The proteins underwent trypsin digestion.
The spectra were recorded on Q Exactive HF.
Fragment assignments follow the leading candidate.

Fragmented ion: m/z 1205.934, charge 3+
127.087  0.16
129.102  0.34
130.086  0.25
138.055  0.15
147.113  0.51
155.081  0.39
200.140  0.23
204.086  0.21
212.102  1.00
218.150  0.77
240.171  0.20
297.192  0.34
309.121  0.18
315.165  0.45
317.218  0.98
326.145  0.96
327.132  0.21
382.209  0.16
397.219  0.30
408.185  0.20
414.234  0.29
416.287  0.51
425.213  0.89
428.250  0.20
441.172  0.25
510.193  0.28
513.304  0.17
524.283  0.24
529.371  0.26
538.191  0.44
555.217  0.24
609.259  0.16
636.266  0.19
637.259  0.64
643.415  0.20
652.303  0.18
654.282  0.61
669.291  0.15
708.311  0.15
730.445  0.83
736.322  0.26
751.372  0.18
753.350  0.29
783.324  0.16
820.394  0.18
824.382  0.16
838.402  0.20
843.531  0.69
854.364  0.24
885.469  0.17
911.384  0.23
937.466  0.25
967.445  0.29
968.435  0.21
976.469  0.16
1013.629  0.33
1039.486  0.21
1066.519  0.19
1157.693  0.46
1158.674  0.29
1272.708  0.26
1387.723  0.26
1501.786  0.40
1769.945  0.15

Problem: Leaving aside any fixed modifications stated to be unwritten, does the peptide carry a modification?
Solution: No reportable modification.

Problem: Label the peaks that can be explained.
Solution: 147.113 y1 +K, 218.150 y2 +A, 317.218 y3 +V, 416.287 y4 +V, 529.371 y5 +L, 643.415 y6 +N, 730.445 y7 +S, 843.531 y8 +I, 1013.629 y10 +GI, 1157.693 y12 +GS, 1272.708 y13 +D, 1387.723 y14 +D, 1501.786 y15 +N, 327.132 b4, 441.172 b5 +N, 555.217 b6 +N, 654.282 b7 +V, 753.350 b8 +V, 824.382 b9 +A, 937.466 b10 +L, 129.102 y1-H2O, 130.086 y1-NH3, 200.140 y2-H2O, 309.121 b4-H2O, 538.191 b6-NH3, 636.266 b7-H2O, 637.259 b7-NH3, 736.322 b8-NH3, 127.087 int. GP-CO, 155.081 int. GP, 212.102 int. PN, 315.165 int. ISN, 326.145 int. PNN, 382.209 int. PGIN, 414.234 int. SNLV, 425.213 int. PNNV, 428.250 int. IISN, 524.283 int. PNNVV

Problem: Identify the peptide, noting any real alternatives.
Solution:
1. GGDPNNVVALGGHTDSVEAGPGINDDGSGIISNLVVAK (99%)

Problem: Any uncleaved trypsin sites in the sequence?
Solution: Missed sites: 0.

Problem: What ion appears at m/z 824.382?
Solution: m/z 824.382 corresponds to b9, i.e. the first 9 residues (GGDPNNVVA), charge 1+.

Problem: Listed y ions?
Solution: y1, y2, y3, y4, y5, y6, y7, y8, y10, y12, y13, y14 and y15.

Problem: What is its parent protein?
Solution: Probable leucine aminopeptidase 2 (lap2, Q4WFX9, Aspergillus fumigatus), residues 245 to 282 (not unique: other genes encoding it, 4).